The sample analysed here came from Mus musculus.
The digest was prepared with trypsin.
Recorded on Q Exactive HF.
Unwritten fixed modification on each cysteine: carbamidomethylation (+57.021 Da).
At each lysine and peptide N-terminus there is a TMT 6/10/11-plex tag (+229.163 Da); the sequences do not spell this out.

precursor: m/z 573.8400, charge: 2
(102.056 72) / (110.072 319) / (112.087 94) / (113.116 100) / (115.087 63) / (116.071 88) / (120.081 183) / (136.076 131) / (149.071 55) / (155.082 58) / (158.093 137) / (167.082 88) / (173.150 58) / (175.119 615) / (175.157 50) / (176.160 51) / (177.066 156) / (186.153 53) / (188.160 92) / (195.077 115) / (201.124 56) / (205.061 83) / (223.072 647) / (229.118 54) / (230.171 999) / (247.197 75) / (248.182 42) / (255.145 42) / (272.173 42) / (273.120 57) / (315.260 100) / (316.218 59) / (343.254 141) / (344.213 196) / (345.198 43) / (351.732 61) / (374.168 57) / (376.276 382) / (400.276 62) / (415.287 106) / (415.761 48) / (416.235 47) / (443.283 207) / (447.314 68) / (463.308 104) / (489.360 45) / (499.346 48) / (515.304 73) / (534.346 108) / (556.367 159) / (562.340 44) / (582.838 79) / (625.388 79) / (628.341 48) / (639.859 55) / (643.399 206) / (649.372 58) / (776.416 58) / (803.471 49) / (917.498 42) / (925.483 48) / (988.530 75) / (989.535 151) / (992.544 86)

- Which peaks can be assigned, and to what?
  175.119 [y1]; 803.471 [y7]; 344.213 [b1]; 443.283 [b2]; 556.367 [b3]; 643.399 [b4]; 158.093 [y1-NH3]; 273.120 [y2-NH3]; 374.168 [y3-NH3]; 625.388 [b4-H2O]; 316.218 [a1]; 415.287 [a2]; 112.087 [imm. R-NH3]; 230.171 [whole tag]

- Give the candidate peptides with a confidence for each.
  1) NVLSLTDR (98%)

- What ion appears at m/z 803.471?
  Ion y7 is the peak at m/z 803.471: the last 7 residues (VLSLTDR), charge 1+.

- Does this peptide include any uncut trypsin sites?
  Missed cleavages: none.